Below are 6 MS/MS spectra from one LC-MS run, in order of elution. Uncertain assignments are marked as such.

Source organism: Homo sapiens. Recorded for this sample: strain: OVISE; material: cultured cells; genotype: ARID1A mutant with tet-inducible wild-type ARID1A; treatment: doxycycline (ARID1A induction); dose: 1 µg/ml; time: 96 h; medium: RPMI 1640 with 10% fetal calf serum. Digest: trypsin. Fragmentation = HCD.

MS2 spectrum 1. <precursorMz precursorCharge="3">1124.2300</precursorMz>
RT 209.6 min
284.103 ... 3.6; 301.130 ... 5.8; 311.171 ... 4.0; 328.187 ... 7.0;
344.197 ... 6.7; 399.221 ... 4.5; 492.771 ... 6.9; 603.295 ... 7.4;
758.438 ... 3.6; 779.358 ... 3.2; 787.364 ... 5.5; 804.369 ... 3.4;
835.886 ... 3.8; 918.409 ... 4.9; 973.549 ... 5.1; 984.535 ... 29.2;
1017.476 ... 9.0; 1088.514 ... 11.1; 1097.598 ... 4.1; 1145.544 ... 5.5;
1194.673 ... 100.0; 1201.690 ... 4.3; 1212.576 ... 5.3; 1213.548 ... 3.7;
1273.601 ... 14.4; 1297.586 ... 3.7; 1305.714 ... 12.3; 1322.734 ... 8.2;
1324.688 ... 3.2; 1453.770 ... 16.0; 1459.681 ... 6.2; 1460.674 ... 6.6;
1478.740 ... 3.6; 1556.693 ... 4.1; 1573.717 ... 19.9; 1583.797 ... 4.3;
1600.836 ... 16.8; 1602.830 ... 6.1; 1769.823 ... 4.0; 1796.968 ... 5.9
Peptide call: YINFEHNVAGQWNPVFMQPLPEEEIVIR as its M+1 isotope, 90%
Chemical formula: C156H229N39O43S | Calculated mass: 3368.6652 Da | Share of listed intensity explained: 85% | Bond coverage: 15 of 27 | Residues whose order the peaks leave open: Y1-H6, P19-L20, P21-E22, E23-R28
Peak assignments:
284.103 ... 3.6 "?"; 301.130 ... 5.8 "internal WN"; 311.171 ... 4.0 "internal NPV"; 328.187 ... 7.0 "?";
344.197 ... 6.7 "internal PVF"; 399.221 ... 4.5 "?"; 492.771 ... 6.9 "y8^2+"; 603.295 ... 7.4 "internal PVFMQ";
758.438 ... 3.6 "y6"; 779.358 ... 3.2 "?"; 787.364 ... 5.5 "b13^2+"; 804.369 ... 3.4 "b6";
835.886 ... 3.8 "b14^2+"; 918.409 ... 4.9 "b7"; 973.549 ... 5.1 "?"; 984.535 ... 29.2 "y8";
1017.476 ... 9.0 "b8"; 1088.514 ... 11.1 "b9"; 1097.598 ... 4.1 "?"; 1145.544 ... 5.5 "b10";
1194.673 ... 100.0 "y10"; 1201.690 ... 4.3 "?"; 1212.576 ... 5.3 "?"; 1213.548 ... 3.7 "?";
1273.601 ... 14.4 "b11"; 1297.586 ... 3.7 "?"; 1305.714 ... 12.3 "y11-NH3"; 1322.734 ... 8.2 "y11";
1324.688 ... 3.2 "?"; 1453.770 ... 16.0 "y12"; 1459.681 ... 6.2 "b12"; 1460.674 ... 6.6 "b12 M+1";
1478.740 ... 3.6 "?"; 1556.693 ... 4.1 "b13-NH3"; 1573.717 ... 19.9 "b13"; 1583.797 ... 4.3 "y13-NH3";
1600.836 ... 16.8 "y13"; 1602.830 ... 6.1 "?"; 1769.823 ... 4.0 "b15"; 1796.968 ... 5.9 "y15"

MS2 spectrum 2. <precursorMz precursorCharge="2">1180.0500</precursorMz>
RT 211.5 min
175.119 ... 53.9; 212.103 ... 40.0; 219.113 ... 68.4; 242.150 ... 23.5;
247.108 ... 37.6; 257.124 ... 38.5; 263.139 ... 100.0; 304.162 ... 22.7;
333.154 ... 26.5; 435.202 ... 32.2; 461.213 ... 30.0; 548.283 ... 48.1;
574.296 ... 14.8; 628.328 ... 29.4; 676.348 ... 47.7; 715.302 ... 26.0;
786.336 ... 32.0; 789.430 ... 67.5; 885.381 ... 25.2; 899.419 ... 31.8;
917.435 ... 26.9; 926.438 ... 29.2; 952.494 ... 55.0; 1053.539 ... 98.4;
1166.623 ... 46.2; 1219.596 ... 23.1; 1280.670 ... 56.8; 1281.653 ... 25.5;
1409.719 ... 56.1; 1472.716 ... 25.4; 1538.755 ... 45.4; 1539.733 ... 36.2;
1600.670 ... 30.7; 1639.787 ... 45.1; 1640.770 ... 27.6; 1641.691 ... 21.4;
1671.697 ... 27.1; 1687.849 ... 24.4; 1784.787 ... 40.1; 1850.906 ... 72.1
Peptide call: (ac)-GFFDPNTEENLTYLQLMER, 99%
Chemical formula: C105H155N25O35S | Calculated mass: 2358.0838 Da | Share of listed intensity explained: 59% | Bond coverage: 15 of 18 | Residues whose order the peaks leave open: G1-F2, F3-D4, P5-N6
Peak assignments:
175.119 ... 53.9 "y1"; 212.103 ... 40.0 "internal PN"; 219.113 ... 68.4 "a2"; 242.150 ... 23.5 "internal LQ";
247.108 ... 37.6 "b2"; 257.124 ... 38.5 "?"; 263.139 ... 100.0 "?"; 304.162 ... 22.7 "y2";
333.154 ... 26.5 "?"; 435.202 ... 32.2 "y3"; 461.213 ... 30.0 "?"; 548.283 ... 48.1 "y4";
574.296 ... 14.8 "?"; 628.328 ... 29.4 "?"; 676.348 ... 47.7 "y5"; 715.302 ... 26.0 "?";
786.336 ... 32.0 "?"; 789.430 ... 67.5 "y6"; 885.381 ... 25.2 "?"; 899.419 ... 31.8 "?";
917.435 ... 26.9 "y15-NH3^2+"; 926.438 ... 29.2 "?"; 952.494 ... 55.0 "y7"; 1053.539 ... 98.4 "y8";
1166.623 ... 46.2 "y9"; 1219.596 ... 23.1 "?"; 1280.670 ... 56.8 "y10"; 1281.653 ... 25.5 "?";
1409.719 ... 56.1 "y11"; 1472.716 ... 25.4 "?"; 1538.755 ... 45.4 "y12"; 1539.733 ... 36.2 "?";
1600.670 ... 30.7 "?"; 1639.787 ... 45.1 "y13"; 1640.770 ... 27.6 "?"; 1641.691 ... 21.4 "?";
1671.697 ... 27.1 "?"; 1687.849 ... 24.4 "?"; 1784.787 ... 40.1 "?"; 1850.906 ... 72.1 "y15"

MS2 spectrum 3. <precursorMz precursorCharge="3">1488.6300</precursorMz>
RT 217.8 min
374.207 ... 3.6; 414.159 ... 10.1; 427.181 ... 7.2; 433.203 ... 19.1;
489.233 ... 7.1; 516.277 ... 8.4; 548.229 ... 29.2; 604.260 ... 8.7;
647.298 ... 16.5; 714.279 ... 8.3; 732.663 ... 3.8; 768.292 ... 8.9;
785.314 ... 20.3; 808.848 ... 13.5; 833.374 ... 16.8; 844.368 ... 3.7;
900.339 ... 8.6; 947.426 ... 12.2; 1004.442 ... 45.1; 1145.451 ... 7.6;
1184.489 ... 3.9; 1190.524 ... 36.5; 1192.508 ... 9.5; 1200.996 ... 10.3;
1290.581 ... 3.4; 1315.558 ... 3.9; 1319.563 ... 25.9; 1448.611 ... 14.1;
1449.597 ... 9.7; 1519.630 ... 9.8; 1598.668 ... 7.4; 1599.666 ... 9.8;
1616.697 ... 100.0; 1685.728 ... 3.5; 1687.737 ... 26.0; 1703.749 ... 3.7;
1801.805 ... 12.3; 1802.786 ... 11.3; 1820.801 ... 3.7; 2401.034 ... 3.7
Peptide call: NQPYIDDEWSGLN(deam)GLSSADPNSDWNAPAEEWGNWVDEER, 45%; else NQ(deam)PYIDDEWSGLNGLSSADPNSDWNAPAEEWGNWVDEER, 25%; else N(deam)QPYIDDEWSGLNGLSSADPNSDWNAPAEEWGNWVDEER, 15%
Peak assignments for the leading candidate:
374.207 ... 3.6 "internal PYI"; 414.159 ... 10.1 "internal DPNS"; 427.181 ... 7.2 "internal PAEE"; 433.203 ... 19.1 "y3";
489.233 ... 7.1 "internal PYID"; 516.277 ... 8.4 "?"; 548.229 ... 29.2 "y4"; 604.260 ... 8.7 "internal PYIDD";
647.298 ... 16.5 "y5"; 714.279 ... 8.3 "internal PNSDWN"; 732.663 ... 3.8 "?"; 768.292 ... 8.9 "?";
785.314 ... 20.3 "?"; 808.848 ... 13.5 "y13^2+"; 833.374 ... 16.8 "y6"; 844.368 ... 3.7 "y14^2+";
900.339 ... 8.6 "?"; 947.426 ... 12.2 "y7"; 1004.442 ... 45.1 "y8"; 1145.451 ... 7.6 "?";
1184.489 ... 3.9 "?"; 1190.524 ... 36.5 "y9"; 1192.508 ... 9.5 "y20-NH3^2+"; 1200.996 ... 10.3 "y20^2+";
1290.581 ... 3.4 "?"; 1315.558 ... 3.9 "?"; 1319.563 ... 25.9 "y10"; 1448.611 ... 14.1 "y11";
1449.597 ... 9.7 "?"; 1519.630 ... 9.8 "y12"; 1598.668 ... 7.4 "y13-H2O"; 1599.666 ... 9.8 "y13-NH3";
1616.697 ... 100.0 "y13"; 1685.728 ... 3.5 "b15-H2O"; 1687.737 ... 26.0 "y14"; 1703.749 ... 3.7 "b15";
1801.805 ... 12.3 "y15"; 1802.786 ... 11.3 "?"; 1820.801 ... 3.7 "?"; 2401.034 ... 3.7 "y20"

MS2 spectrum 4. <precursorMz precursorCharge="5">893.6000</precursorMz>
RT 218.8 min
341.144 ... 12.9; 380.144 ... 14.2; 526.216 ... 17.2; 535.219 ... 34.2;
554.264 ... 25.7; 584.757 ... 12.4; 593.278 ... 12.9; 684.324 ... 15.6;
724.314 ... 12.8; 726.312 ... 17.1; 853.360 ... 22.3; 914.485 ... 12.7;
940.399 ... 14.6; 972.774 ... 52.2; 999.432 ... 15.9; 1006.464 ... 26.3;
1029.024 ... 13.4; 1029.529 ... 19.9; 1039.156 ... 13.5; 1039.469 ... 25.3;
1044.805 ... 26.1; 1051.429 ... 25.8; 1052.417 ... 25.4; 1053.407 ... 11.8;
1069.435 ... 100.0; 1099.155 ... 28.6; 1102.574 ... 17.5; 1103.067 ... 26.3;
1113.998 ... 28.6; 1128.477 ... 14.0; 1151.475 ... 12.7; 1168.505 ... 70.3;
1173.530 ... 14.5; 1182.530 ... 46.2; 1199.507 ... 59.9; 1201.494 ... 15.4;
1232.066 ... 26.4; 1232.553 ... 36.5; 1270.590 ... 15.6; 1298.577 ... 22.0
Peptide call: NQNVHMESEVYDTPENIVHGSGSQLFDHVAEC(cam)LGDFMEK as its M+1 isotope, 80%; else NQNVHMESEVYDTPEN(deam)IVHGSGSQLFDHVAEC(cam)LGDFMEK, 10%
Peak assignments for the leading candidate:
341.144 ... 12.9 "internal PEN"; 380.144 ... 14.2 "internal YDT"; 526.216 ... 17.2 "b9-H2O^2+"; 535.219 ... 34.2 "b9^2+";
554.264 ... 25.7 "y4"; 584.757 ... 12.4 "b10^2+"; 593.278 ... 12.9 "b5"; 684.324 ... 15.6 "?";
724.314 ... 12.8 "b6"; 726.312 ... 17.1 "y6"; 853.360 ... 22.3 "b7"; 914.485 ... 12.7 "?";
940.399 ... 14.6 "b8"; 972.774 ... 52.2 "y26^3+"; 999.432 ... 15.9 "y8"; 1006.464 ... 26.3 "y27^3+";
1029.024 ... 13.4 "?"; 1029.529 ... 19.9 "?"; 1039.156 ... 13.5 "?"; 1039.469 ... 25.3 "?";
1044.805 ... 26.1 "y28^3+"; 1051.429 ... 25.8 "b9-H2O"; 1052.417 ... 25.4 "b9-NH3"; 1053.407 ... 11.8 "?";
1069.435 ... 100.0 "b9"; 1099.155 ... 28.6 "y29^3+"; 1102.574 ... 17.5 "?"; 1103.067 ... 26.3 "?";
1113.998 ... 28.6 "y20^2+"; 1128.477 ... 14.0 "y9"; 1151.475 ... 12.7 "b10-NH3"; 1168.505 ... 70.3 "b10";
1173.530 ... 14.5 "y21-H2O^2+"; 1182.530 ... 46.2 "y21^2+"; 1199.507 ... 59.9 "y10"; 1201.494 ... 15.4 "?";
1232.066 ... 26.4 "y22^2+"; 1232.553 ... 36.5 "?"; 1270.590 ... 15.6 "?"; 1298.577 ... 22.0 "y11"

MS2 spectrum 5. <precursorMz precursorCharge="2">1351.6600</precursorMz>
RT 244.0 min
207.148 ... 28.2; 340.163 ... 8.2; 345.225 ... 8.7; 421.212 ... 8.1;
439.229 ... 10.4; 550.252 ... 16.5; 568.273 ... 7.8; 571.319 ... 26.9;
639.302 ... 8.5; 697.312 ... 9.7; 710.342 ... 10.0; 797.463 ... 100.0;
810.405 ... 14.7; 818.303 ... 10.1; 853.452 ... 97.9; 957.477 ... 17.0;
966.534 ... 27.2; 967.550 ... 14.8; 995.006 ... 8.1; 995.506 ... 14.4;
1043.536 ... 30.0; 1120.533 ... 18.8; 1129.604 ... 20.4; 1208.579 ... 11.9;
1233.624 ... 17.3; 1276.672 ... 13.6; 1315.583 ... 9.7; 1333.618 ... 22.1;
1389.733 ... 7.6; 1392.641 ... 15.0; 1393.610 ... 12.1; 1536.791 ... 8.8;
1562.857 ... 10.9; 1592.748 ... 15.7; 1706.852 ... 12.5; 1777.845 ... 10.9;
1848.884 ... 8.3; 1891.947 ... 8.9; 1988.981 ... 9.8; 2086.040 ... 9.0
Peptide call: C(cam)LGNGNPPPEEFLFYLPGQPEGIR as its M+1 isotope, 75%; else C(cam)LGN(deam)GNPPPEEFLFYLPGQPEGIR, 15%
Peak assignments for the leading candidate:
207.148 ... 28.2 "?"; 340.163 ... 8.2 "?"; 345.225 ... 8.7 "y3"; 421.212 ... 8.1 "?";
439.229 ... 10.4 "?"; 550.252 ... 16.5 "internal PPPEE"; 568.273 ... 7.8 "?"; 571.319 ... 26.9 "y5";
639.302 ... 8.5 "?"; 697.312 ... 9.7 "?"; 710.342 ... 10.0 "?"; 797.463 ... 100.0 "?";
810.405 ... 14.7 "?"; 818.303 ... 10.1 "?"; 853.452 ... 97.9 "y8"; 957.477 ... 17.0 "?";
966.534 ... 27.2 "y9"; 967.550 ... 14.8 "?"; 995.006 ... 8.1 "y17^2+"; 995.506 ... 14.4 "y17^2+ M+1";
1043.536 ... 30.0 "y18^2+"; 1120.533 ... 18.8 "y20-NH3^2+"; 1129.604 ... 20.4 "y10"; 1208.579 ... 11.9 "?";
1233.624 ... 17.3 "?"; 1276.672 ... 13.6 "y11"; 1315.583 ... 9.7 "?"; 1333.618 ... 22.1 "?";
1389.733 ... 7.6 "y12"; 1392.641 ... 15.0 "?"; 1393.610 ... 12.1 "?"; 1536.791 ... 8.8 "y13";
1562.857 ... 10.9 "?"; 1592.748 ... 15.7 "?"; 1706.852 ... 12.5 "?"; 1777.845 ... 10.9 "y15-NH3";
1848.884 ... 8.3 "b16"; 1891.947 ... 8.9 "y16"; 1988.981 ... 9.8 "y17"; 2086.040 ... 9.0 "y18"

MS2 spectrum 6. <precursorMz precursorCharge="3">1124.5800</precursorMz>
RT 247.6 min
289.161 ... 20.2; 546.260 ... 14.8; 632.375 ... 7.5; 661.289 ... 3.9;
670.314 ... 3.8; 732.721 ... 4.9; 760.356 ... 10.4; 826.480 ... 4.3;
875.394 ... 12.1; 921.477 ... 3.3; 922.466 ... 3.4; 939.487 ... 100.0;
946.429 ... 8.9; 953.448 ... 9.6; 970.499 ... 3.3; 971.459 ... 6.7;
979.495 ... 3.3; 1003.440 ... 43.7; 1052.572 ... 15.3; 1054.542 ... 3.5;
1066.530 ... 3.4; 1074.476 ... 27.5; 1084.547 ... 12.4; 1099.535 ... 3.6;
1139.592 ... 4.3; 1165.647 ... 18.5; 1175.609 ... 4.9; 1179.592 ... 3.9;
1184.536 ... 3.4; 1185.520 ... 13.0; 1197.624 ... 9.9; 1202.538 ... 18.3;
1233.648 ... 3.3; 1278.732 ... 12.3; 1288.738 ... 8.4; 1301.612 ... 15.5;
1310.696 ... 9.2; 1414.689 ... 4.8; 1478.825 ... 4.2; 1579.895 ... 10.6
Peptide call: GNTPLWLAANGGHLDVVQLLVQAGADVDAADNR as its M+1 isotope, 45%; else GN(deam)TPLWLAANGGHLDVVQLLVQAGADVDAADNR, 35%; else GNTPLWLAAN(deam)GGHLDVVQLLVQAGADVDAADNR, 5%
Peak assignments for the leading candidate:
289.161 ... 20.2 "y2"; 546.260 ... 14.8 "y5"; 632.375 ... 7.5 "?"; 661.289 ... 3.9 "y6";
670.314 ... 3.8 "?"; 732.721 ... 4.9 "?"; 760.356 ... 10.4 "y7"; 826.480 ... 4.3 "?";
875.394 ... 12.1 "y8"; 921.477 ... 3.3 "?"; 922.466 ... 3.4 "b18^2+"; 939.487 ... 100.0 "?";
946.429 ... 8.9 "y9"; 953.448 ... 9.6 "?"; 970.499 ... 3.3 "b19-NH3^2+"; 971.459 ... 6.7 "?";
979.495 ... 3.3 "?"; 1003.440 ... 43.7 "y10"; 1052.572 ... 15.3 "?"; 1054.542 ... 3.5 "?";
1066.530 ... 3.4 "?"; 1074.476 ... 27.5 "y11"; 1084.547 ... 12.4 "?"; 1099.535 ... 3.6 "?";
1139.592 ... 4.3 "?"; 1165.647 ... 18.5 "?"; 1175.609 ... 4.9 "?"; 1179.592 ... 3.9 "?";
1184.536 ... 3.4 "y12-H2O"; 1185.520 ... 13.0 "y12-NH3"; 1197.624 ... 9.9 "?"; 1202.538 ... 18.3 "y12";
1233.648 ... 3.3 "?"; 1278.732 ... 12.3 "?"; 1288.738 ... 8.4 "?"; 1301.612 ... 15.5 "y13";
1310.696 ... 9.2 "?"; 1414.689 ... 4.8 "y14"; 1478.825 ... 4.2 "?"; 1579.895 ... 10.6 "?"